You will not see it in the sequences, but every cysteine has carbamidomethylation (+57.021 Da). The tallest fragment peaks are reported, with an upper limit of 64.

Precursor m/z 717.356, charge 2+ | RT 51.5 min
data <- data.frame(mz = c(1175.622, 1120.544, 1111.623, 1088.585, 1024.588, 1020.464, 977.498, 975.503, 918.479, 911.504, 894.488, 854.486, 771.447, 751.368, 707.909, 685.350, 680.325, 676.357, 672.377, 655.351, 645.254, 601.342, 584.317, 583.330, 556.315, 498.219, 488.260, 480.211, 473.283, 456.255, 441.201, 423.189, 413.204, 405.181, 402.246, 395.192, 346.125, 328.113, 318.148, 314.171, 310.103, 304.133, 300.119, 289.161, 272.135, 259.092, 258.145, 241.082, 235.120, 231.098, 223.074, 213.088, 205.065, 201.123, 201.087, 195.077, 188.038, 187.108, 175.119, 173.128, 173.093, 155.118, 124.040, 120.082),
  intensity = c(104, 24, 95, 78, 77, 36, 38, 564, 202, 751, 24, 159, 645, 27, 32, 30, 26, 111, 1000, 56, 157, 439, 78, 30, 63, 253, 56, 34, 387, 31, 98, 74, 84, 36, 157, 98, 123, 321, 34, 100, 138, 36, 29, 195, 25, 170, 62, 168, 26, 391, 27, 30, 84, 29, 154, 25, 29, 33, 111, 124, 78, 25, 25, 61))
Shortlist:
1. EESLGM[+15.9949]VAQALNR (confidence 0.99)
Modified residues: oxidation on M6
Chemical formula: C58H100N18O22S
Calculated mass: 1432.6980 Da
Matched intensity: 83%
Bond coverage: 11 of 12
Protein match: Esterase OVCA2 (OVCA2, Q8WZ82)
Observed mass: 1432.697 Da
Order not shown by the fragments: none
Annotated peaks:
173.128 internal SL-CO
175.119 y1
201.123 internal SL
205.065 internal GM[+15.9949]
231.098 a2
241.082 b2-H2O
258.145 internal SLG
259.092 b2
272.135 y2-NH3
289.161 y2
304.133 internal GM[+15.9949]V
318.148 internal LGM[+15.9949]
328.113 b3-H2O
346.125 b3
402.246 y3
405.181 internal SLGM[+15.9949]
441.201 b4-H2O
456.255 y4-NH3
473.283 y4
488.260 y9^2+
498.219 b5-H2O
584.317 y5-NH3
601.342 y5
645.254 b6-H2O
655.351 y6-NH3
672.377 y6
771.447 y7
854.486 y8-CH4SO
911.504 y9-CH4SO
918.479 y8
975.503 y9
1024.588 y10-CH4SO
1088.585 y10
1111.623 y11-CH4SO
1175.622 y11

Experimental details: The analysed material came from Homo sapiens. MS2 fragmentation method: HCD.